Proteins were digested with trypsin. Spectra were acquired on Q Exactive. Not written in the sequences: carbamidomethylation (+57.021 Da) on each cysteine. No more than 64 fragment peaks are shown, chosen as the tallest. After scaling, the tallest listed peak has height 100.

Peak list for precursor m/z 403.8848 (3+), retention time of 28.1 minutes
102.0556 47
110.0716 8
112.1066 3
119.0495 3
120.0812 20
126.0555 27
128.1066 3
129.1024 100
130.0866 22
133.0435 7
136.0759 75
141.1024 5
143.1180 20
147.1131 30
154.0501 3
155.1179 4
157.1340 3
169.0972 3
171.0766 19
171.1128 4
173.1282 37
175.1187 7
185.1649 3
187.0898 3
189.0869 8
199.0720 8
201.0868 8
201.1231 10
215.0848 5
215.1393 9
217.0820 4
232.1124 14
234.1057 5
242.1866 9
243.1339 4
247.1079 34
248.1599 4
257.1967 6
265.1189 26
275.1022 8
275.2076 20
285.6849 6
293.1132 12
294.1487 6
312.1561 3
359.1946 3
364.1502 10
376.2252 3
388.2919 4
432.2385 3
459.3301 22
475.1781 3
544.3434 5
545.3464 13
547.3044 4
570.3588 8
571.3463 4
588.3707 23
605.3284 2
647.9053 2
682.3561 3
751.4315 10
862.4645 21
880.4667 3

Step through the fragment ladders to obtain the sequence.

From precursor m/z 403.8848 and charge 3+, the neutral mass comes to 1208.633 Da.

y series, reading in from the C-terminus, initial value water plus a proton (19.018):
y1 147.1131: +128.0953 = K
y2 275.2076: +128.0945 = K
y3 388.2919: +113.0843 = L/I
y4 459.3301: +71.0382 = A
y5 588.3707: +129.0406 = E
y6 751.4315: +163.0608 = Y
MH+ minus the last y ion: 458.21 = residues left unassigned

Together the steps give <gap 458.21>YEALKK, with each open stretch written as its mass. L is written for L/I.

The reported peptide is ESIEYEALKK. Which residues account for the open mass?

ESIE accounts for the 458.21 gap (calc. 458.201).
Whole peptide: calculated 1208.629 Da, measured 1208.633.

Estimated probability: 0.99
Assignments:
147.1131  y1
275.2076  y2
388.2919  y3
459.3301  y4
588.3707  y5
751.4315  y6
376.2252  y6²⁺
217.0820  b2
129.1024  y1-H2O
130.0866  y1-NH3
257.1967  y2-H2O
570.3588  y5-H2O
571.3463  y5-NH3
285.6849  y5-H2O²⁺
862.4645  y7-H2O
199.0720  b2-H2O
312.1561  b3-H2O
102.0556  a1
189.0869  a2
364.1502  YEA internal
136.0759  Y immonium